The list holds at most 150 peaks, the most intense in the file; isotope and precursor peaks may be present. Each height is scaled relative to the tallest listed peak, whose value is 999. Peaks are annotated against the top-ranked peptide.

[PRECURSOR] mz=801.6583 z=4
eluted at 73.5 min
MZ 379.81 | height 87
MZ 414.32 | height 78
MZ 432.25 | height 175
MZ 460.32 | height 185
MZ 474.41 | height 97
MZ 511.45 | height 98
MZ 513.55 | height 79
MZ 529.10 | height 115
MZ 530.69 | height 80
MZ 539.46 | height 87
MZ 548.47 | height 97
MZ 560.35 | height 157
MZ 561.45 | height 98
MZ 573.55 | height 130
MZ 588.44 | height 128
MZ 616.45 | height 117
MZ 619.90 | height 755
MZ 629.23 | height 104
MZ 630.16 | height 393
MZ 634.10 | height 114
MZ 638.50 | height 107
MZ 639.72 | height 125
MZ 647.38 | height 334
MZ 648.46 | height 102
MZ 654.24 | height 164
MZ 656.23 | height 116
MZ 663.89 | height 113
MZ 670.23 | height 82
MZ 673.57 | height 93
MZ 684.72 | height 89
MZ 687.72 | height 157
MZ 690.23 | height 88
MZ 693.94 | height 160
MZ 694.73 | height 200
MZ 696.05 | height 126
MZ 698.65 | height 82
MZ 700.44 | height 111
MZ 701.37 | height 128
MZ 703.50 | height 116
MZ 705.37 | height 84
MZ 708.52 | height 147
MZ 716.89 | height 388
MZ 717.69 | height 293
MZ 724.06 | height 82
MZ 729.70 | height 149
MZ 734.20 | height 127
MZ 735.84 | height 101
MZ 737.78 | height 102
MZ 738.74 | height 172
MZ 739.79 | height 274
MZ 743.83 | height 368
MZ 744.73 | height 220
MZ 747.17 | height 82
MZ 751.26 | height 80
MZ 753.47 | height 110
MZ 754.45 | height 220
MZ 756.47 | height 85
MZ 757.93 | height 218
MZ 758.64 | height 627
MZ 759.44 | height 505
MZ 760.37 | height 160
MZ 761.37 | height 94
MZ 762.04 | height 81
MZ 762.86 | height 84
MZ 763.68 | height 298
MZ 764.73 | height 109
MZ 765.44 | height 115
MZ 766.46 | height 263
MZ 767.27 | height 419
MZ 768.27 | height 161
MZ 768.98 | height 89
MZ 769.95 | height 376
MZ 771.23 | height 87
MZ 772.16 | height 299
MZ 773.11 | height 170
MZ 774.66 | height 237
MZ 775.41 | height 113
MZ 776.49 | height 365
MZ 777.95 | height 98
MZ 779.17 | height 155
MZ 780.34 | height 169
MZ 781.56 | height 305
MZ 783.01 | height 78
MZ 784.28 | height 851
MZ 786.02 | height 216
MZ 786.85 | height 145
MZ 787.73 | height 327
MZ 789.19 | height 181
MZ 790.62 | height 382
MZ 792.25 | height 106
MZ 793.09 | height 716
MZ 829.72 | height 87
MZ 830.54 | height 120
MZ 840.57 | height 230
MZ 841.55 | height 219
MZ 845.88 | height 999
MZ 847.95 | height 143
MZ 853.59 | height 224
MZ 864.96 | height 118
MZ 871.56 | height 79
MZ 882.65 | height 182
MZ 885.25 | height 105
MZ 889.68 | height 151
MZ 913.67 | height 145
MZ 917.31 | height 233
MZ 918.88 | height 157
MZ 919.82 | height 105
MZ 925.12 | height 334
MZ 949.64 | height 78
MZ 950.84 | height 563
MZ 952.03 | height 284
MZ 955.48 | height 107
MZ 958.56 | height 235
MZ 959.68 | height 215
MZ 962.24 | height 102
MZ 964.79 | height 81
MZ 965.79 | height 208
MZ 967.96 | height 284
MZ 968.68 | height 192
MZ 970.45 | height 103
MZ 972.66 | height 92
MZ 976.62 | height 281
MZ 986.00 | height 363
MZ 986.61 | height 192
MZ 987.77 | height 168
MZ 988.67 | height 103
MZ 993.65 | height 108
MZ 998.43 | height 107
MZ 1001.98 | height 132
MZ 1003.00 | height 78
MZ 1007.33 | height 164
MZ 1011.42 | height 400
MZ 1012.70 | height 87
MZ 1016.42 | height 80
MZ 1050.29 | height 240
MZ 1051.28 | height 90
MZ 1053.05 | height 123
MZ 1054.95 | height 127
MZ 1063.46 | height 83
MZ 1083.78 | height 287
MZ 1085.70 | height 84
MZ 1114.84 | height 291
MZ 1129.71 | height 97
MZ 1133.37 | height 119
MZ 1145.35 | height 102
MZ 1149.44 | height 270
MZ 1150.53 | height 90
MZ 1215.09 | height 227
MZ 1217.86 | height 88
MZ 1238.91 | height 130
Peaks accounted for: 414.32 (y3-H2O); 432.25 (y3); 560.35 (y4); 630.16 (b11 2+); 647.38 (y5); 648.46 (y5 isotope); 757.93 (y13 2+); 758.64 (b13 2+); 776.49 (y6); 845.88 (b14 2+); 871.56 (y7-H2O); 925.12 (b24 3+); 950.84 (b16 2+); 986.00 (b17 2+); 1050.29 (b18 2+); 1114.84 (b19 2+)
Candidate: RAPLRPEVPEIQEC[Propionamide]PIAQESLESQEQR [0.99]
Modifications: propionamide on C14 | Chemical formula: C135H223N41O47S | Mass error: +0.0 ppm | Cleavages seen: 11 of 26 | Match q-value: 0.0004 | Organism: Homo sapiens | Order taken from the database: R1-I11, Q12-E13, P15-I16, S20-L21, E25-R27

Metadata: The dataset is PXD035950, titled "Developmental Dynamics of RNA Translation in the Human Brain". Sample organism: Homo sapiens. Recorded for this sample: material: neurons. Digestion protease: trypsin. Instrument and fragmentation method: LTQ Orbitrap Velos, CID. Low-resolution MS/MS; allow 0.5 m/z on fragment masses.